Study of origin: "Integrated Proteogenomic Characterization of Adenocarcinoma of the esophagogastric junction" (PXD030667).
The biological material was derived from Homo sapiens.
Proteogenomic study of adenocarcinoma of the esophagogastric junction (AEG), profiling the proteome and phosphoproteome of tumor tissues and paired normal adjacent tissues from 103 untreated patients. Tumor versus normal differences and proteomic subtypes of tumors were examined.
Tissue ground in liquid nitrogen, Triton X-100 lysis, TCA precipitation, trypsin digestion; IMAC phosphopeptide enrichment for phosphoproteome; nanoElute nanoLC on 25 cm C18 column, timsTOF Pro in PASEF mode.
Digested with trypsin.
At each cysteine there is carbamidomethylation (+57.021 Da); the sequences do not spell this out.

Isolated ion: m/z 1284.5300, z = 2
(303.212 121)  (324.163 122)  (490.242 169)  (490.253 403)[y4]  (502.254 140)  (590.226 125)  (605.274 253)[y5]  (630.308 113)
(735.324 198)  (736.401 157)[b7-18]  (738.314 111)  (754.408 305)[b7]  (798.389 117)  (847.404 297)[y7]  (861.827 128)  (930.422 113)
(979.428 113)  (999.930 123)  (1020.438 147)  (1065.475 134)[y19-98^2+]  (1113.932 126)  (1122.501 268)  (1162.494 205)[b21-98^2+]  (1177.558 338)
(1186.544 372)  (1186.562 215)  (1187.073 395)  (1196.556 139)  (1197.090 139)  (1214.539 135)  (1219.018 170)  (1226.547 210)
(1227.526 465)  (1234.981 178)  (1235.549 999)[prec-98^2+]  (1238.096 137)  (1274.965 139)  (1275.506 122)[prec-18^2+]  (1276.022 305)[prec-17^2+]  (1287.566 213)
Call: KPDGVKESTES[+79.9663]S[+79.9663]NTTIEDEDVK, unlikely, 15%; alternatively KPDGVKES[+79.9663]TES[+79.9663]SNTTIEDEDVK, unlikely, 10%; alternatively KPDGVKES[+79.9663]TESS[+79.9663]NTTIEDEDVK, unlikely, 10%; alternatively KPDGVKESTES[+79.9663]SNTT[+79.9663]IEDEDVK, unlikely, 10%
Observed mass: 2567.045 Da